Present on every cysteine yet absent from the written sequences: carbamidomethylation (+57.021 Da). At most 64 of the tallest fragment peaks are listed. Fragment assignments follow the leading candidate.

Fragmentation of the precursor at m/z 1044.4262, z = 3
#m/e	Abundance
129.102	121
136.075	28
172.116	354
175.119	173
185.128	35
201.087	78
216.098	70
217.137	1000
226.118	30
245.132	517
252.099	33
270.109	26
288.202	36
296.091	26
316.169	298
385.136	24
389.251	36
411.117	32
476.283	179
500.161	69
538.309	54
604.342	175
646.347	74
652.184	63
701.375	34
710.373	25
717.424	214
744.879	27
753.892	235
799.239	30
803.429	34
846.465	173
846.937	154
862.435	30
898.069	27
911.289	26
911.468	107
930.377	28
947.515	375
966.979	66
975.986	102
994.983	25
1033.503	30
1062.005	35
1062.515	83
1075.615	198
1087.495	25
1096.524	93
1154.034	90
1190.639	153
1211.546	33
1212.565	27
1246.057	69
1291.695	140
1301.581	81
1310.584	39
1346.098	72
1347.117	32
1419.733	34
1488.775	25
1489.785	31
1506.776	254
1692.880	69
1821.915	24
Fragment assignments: y1 +R 175.119 | y2 +L 288.202 | y3 +T 389.251 | y4 +S 476.283 | y5 +Q 604.342 | y6 +L 717.424 | y7 +E 846.465 | y8 +T 947.515 | y9 +K 1075.615 | y9²⁺ 538.309 | y10 +D 1190.639 | y11 +T 1291.695 | y11²⁺ 646.347 | y12 +Q 1419.733 | y12²⁺ 710.373 | y13 +S 1506.776 | y13²⁺ 753.892 | y14²⁺ +V 803.429 | y15 +S 1692.880 | y15²⁺ 846.937 | y16 +E 1821.915 | y16²⁺ 911.468 | y17²⁺ +E 975.986 | y18²⁺ +D 1033.503 | y19²⁺ +G 1062.005 | b2 +ML 245.132 | b3 +A 316.169 | y12-H2O²⁺ 701.375 | y13-H2O 1488.775 | y13-H2O²⁺ 744.879 | y17-H2O²⁺ 966.979 | y20-H3PO4²⁺ 1096.524 | y21-H3PO4²⁺ 1154.034 | y22-H3PO4²⁺ 1211.546 | b8-H3PO4 911.289 | a2 217.137 | internal LA 185.128 | internal AE 201.087 | internal SQ 216.098 | y19²⁺ M+1 1062.515 | y13-H2O M+1 1489.785
Sequences that fit: {"MLAES(ph)DDS(ph)GDEESVSQTDKTELQSTLR": "99%"}
Chemical formula: C118H197N33O60P2S
Precursor error: -0.2 ppm
Intensity explained: 81%
Bonds covered: 21 of 26
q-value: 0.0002
Protein: Oxysterol-binding protein 1 (Osbp, Q3B7Z2)
Residues: 184-210
Organism: Mus musculus

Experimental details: The material is from Mus musculus. Sample conditions: extract: phosphopeptides (titanium dioxide enrichment). Proteins were digested with trypsin. The spectra were recorded on Q Exactive.